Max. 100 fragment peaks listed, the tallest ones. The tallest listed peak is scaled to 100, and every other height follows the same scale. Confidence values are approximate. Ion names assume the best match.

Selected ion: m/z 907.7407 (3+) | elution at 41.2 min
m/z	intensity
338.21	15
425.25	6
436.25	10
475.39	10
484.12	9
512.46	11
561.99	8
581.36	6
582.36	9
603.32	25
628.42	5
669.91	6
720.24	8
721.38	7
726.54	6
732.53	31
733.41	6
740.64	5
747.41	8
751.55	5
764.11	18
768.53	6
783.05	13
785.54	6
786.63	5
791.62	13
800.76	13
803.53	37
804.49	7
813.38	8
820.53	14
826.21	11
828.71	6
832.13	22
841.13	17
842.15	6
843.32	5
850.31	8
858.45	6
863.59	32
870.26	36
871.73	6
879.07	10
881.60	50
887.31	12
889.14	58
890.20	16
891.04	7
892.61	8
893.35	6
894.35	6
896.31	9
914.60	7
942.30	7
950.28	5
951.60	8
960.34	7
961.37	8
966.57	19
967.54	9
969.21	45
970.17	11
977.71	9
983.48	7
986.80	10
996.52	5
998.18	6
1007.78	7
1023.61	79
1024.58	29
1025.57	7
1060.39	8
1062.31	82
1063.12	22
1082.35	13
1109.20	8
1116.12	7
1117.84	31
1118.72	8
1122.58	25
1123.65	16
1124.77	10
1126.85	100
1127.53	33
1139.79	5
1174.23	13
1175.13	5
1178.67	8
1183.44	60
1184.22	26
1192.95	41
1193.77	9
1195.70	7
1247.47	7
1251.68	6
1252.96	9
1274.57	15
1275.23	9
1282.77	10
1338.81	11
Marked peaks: 338.21 = y_2 +YR; 475.39 = y_3 +H; 603.32 = y_4 +Q; 732.53 = y_5 +E; 803.53 = y_6 +A; 966.57 = y_7 +Y; 1023.61 = y_8 +G; 512.46 = y_8²⁺; 1122.58 = y_9 +V; 561.99 = y_9²⁺; 1251.68 = y_10 +E; 1338.81 = y_11 +S; 669.91 = y_11²⁺; 764.11 = y_13²⁺ +ST; 820.53 = y_14²⁺ +L; 889.14 = y_15²⁺ +H; 969.21 = y_16²⁺ +C(cam); 1062.31 = y_17²⁺ +W; 1126.85 = y_18²⁺ +E; 1183.44 = y_19²⁺ +L; 832.13 = y_20³⁺ +Q; 1195.70 = b_10; 1282.77 = b_11 +S; 800.76 = b_14²⁺ +TSE; 1060.39 = b_19²⁺; 1192.95 = b_21²⁺ +QH; 581.36 = b_6-H2O; 582.36 = b_6-NH3; 768.53 = b_7-NH3; 1178.67 = b_10-NH3; 791.62 = b_14-H2O²⁺; 841.13 = b_15-H2O²⁺; 733.41 = y_5 M+1; 804.49 = y_6 M+1; 967.54 = y_7 M+1; 1024.58 = y_8 M+1; 1123.65 = y_9 M+1
Proposed peptide: GGNQLEWC(cam)HLSTSEVGYAEQHYR (99%)
Modifications: carbamidomethylation on C8 | Intensity explained: 57% | Cleavages seen: 19 of 22 | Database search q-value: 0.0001 | Precursor neutral mass: 2720.200 Da | Residues whose order the peaks leave open: G1-N3, Y22-R23

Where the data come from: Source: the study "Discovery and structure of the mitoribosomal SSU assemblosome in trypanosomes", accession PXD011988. The specimen is from Trypanosoma brucei brucei TREU927. Experimental condition: strain: TREU927; material: affinity-purified mitoribosomal small subunit assembly intermediate. The sample was digested using trypsin. The peptides were measured on LTQ Orbitrap Elite. Fragment tolerance: 0.5 m/z.